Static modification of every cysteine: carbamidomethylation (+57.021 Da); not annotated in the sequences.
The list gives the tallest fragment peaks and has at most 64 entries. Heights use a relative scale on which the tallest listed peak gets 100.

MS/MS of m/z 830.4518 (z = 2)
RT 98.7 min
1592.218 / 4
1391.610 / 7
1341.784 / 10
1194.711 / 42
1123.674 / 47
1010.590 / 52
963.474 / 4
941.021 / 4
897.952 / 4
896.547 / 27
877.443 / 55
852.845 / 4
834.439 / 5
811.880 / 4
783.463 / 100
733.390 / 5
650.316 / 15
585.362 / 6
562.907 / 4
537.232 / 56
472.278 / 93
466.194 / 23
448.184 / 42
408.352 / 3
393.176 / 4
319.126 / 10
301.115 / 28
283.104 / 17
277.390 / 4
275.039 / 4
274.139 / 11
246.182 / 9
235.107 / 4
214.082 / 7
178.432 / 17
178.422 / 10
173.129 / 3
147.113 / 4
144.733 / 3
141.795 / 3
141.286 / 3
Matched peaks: {"147.11": "y1", "246.18": "y2", "472.28": "y4", "585.36": "y5", "783.46": "y7", "896.55": "y8", "1010.59": "y9", "1123.67": "y10", "1194.71": "y11", "1341.78": "y12", "319.13": "b3", "466.19": "b4", "537.23": "b5", "650.32": "b6", "877.44": "b8", "214.08": "b2-H2O", "301.12": "b3-H2O", "448.18": "b4-H2O", "235.11": "int. SF", "393.18": "int. SSFA"}
Peptide: (+43.01)-TSSFALNLPTLPEVK (90%)
Modifications: carbamylation on the N-terminus
Calculated monoisotopic mass: 1658.8879 Da
Error: +0.7 ppm
Explained intensity: 84%
Bond coverage: 10 of 14
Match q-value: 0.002
Residues the ladder does not order: T1-S3, P9-T10, P12-E13

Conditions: Species of origin: Homo sapiens. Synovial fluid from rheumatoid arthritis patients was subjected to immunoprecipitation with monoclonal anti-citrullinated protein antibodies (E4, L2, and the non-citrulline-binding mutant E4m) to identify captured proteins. The sample: material: synovial fluid, immunoprecipitated; clinical group: rheumatoid arthritis. Protease: trypsin. Acquired on Orbitrap Fusion Lumos with HCD.